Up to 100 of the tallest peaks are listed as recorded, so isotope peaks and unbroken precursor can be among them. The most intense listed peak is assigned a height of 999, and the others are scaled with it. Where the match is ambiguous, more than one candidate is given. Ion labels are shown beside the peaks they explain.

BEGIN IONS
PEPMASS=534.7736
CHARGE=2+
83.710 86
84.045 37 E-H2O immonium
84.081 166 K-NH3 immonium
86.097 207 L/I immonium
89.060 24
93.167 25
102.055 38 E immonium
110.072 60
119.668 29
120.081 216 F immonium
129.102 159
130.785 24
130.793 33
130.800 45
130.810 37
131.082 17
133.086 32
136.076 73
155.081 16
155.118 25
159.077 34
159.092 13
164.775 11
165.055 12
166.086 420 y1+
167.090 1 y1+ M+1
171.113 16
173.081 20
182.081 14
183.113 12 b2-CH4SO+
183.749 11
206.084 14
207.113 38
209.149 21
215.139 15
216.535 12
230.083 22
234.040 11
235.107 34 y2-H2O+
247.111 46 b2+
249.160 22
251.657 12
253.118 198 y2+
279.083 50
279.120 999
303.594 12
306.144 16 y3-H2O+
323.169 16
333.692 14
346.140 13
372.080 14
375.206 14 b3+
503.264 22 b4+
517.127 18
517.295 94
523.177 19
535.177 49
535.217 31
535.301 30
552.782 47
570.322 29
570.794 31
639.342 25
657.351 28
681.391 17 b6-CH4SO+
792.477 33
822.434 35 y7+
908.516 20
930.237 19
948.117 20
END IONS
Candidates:
1. VM[+15.9949]KQLEASF (0.99)
Modified residues: oxidation on M2 | Chemical formula: C47H77N11O15S | Theoretical neutral mass: 1067.5321 Da | Precursor mass error: +0.5 ppm | Intensity explained: 36% | Bonds covered: 5 of 8 | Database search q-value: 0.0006 | Protein: Rho family-interacting cell polarization regulator 2 (RIPOR2, Q9Y4F9) | Residues: 834-842 | Taxon: Homo sapiens | Residues the ladder does not order: V1-M2, L5-A7

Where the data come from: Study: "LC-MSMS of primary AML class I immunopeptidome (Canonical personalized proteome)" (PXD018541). The sample originates from Homo sapiens. Recorded for this sample: material: leukemic blasts; clinical group: acute myeloid leukemia; extract: MHC class I peptides. The spectra come from peptides that were not subjected to protease digestion. Instrument for these spectra: Q Exactive HF.